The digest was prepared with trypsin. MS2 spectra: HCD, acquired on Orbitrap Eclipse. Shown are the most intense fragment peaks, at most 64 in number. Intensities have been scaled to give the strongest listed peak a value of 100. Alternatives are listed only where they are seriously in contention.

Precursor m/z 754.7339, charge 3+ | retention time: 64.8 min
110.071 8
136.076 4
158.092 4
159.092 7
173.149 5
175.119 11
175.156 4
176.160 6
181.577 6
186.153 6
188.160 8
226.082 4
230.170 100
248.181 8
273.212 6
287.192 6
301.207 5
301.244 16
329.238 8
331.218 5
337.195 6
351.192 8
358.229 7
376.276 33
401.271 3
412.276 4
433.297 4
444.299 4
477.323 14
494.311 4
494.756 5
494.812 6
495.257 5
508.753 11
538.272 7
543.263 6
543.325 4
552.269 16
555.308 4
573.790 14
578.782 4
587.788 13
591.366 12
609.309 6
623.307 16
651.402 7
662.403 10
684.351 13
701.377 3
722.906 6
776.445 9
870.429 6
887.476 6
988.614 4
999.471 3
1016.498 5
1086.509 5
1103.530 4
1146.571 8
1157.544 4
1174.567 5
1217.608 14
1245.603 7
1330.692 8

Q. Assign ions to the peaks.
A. y1 +K[+229.1629] (376.276) | y2 +T (477.323) | y3 +N (591.366) | y4 +A (662.403) | y5 +N (776.445) | b1 +[+229.1629]-G (287.192) | b4 +REE (701.377) | b4++ (351.192) | b6 +WE (1016.498) | b6++ (508.753) | b7 +S (1103.530) | b7++ (552.269) | b8 +A (1174.567) | b8++ (587.788) | b9 +A (1245.603) | b9++ (623.307) | y6-NH3 (887.476) | b3-NH3 (555.308) | b4-NH3 (684.351) | b5-NH3 (870.429) | b6-NH3 (999.471) | b7-NH3 (1086.509) | b7-H2O++ (543.263) | b8-NH3 (1157.544) | b8-H2O++ (578.782) | a8 (1146.571) | a9 (1217.608) | imm. W (159.092) | tag ion (230.170)

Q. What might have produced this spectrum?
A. [+229.1629]-GREEWESAALQNANTK[+229.1629]
Probability: 99%
Lower-ranked matches: -

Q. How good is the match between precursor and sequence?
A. theoretical_mz=754.7341; error=-0.3 ppm.

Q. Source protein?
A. E3 ubiquitin-protein ligase UBR4 (Ubr4, A2AN08), residues 4897 to 4912.

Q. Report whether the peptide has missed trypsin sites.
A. n = 1; after R2.